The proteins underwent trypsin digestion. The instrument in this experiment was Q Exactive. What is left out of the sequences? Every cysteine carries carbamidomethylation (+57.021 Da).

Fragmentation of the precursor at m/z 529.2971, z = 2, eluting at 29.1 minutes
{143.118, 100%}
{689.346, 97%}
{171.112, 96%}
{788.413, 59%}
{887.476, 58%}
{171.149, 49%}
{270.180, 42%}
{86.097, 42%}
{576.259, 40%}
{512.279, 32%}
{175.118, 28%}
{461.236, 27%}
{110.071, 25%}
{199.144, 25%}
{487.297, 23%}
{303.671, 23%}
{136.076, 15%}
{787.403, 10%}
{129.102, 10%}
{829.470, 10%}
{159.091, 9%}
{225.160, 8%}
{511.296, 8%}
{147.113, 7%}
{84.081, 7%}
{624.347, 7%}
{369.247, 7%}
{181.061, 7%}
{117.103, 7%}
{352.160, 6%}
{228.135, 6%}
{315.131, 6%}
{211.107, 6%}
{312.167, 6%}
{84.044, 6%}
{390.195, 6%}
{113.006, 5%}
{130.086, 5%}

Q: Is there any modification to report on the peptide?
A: The answer is no.

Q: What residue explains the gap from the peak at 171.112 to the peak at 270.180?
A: Difference 99.068, in line with valine (V) (residue mass 99.068).

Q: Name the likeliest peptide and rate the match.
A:
1) AVVVLDAQDK [99%]

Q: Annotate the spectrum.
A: immonium Q-NH3 (84.04); immonium K-NH3 (84.08); immonium L/I (86.10); y(1)-H2O (129.10); y(1)-NH3 (130.09); a(2) (143.12); y(1) (147.11); b(2) (171.11); int. VV-CO (171.15); int. VV (199.14); b(3) (270.18); int. DAQ (315.13); b(4) (369.25); y(3) (390.20); y(4) (461.24); y(5) (576.26); y(6) (689.35); y(7) (788.41); y(8) (887.48)